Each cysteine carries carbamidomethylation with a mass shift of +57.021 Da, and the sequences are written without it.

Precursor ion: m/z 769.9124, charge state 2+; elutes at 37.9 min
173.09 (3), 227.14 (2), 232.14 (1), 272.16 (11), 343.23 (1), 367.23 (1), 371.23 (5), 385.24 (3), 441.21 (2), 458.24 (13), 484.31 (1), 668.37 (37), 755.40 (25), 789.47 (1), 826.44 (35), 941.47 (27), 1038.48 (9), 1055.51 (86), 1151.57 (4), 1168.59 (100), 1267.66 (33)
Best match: TAVVLNDASPLPEGR (prob. 0.99)
Mods: none
Elemental formula: C66H111N19O23
Mass error: +0.1 ppm
Explained intensity: 98%
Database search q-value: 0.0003
Protein match: Regulator of SigK (CMN_02462, A0AAI8ZJX8)
Position in protein: 210-224
Protein's organism: Clavibacter nebraskensis
Measured neutral mass: 1537.810 Da
Order not fixed by the main ion series: T1-A2, P10-L11, P12-E13, G14-R15
What each peak is:
1168.59 → y(11)
1055.51 → y(10)
668.37 → y(6)
826.44 → y(8)
1267.66 → y(12)
941.47 → y(9)
755.40 → y(7)
458.24 → y(4)
272.16 → b(3)
1038.48 → y(10)-NH3
371.23 → b(4)
1151.57 → y(11)-NH3
173.09 → b(2)
441.21 → y(4)-NH3
232.14 → y(2)
343.23 → a(4)
484.31 → b(5)

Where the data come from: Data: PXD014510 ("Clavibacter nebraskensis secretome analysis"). The analysed material came from Clavibacter nebraskensis NCPPB 2581. Conditions of this sample: material: bacterial secretome; strain: DOAB232 (weakly aggressive); medium: tomato xylem sap (non-host). The protease used was trypsin. Spectrometer: Q Exactive.